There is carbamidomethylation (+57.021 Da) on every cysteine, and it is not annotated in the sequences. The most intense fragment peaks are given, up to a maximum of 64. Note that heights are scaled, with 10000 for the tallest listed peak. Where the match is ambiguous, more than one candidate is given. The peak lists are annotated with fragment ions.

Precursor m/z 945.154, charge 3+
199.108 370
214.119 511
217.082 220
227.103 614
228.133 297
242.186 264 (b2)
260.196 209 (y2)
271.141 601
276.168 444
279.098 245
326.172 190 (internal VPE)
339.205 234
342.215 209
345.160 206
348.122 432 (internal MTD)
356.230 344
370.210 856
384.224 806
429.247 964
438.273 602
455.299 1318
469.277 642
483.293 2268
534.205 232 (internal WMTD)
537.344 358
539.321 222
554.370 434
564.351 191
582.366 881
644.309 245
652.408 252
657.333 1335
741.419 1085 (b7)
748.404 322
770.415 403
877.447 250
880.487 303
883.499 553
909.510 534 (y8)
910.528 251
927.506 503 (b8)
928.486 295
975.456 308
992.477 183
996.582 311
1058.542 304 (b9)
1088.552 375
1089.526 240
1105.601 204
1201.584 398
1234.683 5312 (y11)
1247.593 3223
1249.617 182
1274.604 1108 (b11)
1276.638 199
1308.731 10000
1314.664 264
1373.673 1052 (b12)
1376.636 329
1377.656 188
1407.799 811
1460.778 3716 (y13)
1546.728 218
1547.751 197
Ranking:
#1 LKAEEGIWMTDVPEPEVGHNDLLIK (90%)
Modified residues: none | Formula: C127H201N31O40S | Calculated monoisotopic mass: 2832.4368 Da | Backbone bonds with an ion: 9 of 24 | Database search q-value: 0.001 | Source protein: L-threonine 3-dehydrogenase (tdh, A0A157GTI6) | Species: Enterobacter cloacae | Measured neutral mass: 2832.440 Da | Order not fixed by the main ion series: L1-K2, A3-I7, T10-D11, P13-E14, P15-V17, G18-L23, I24-K25

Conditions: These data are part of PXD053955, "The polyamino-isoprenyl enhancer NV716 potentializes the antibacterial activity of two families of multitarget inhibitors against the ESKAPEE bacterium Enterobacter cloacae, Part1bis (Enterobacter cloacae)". Sample source (organism): Enterobacter cloacae. Enzyme: trypsin. Acquisition was done on Q Exactive Plus. Multiply charged fragments may be listed at their singly charged m/z, since the data were charge-deconvoluted.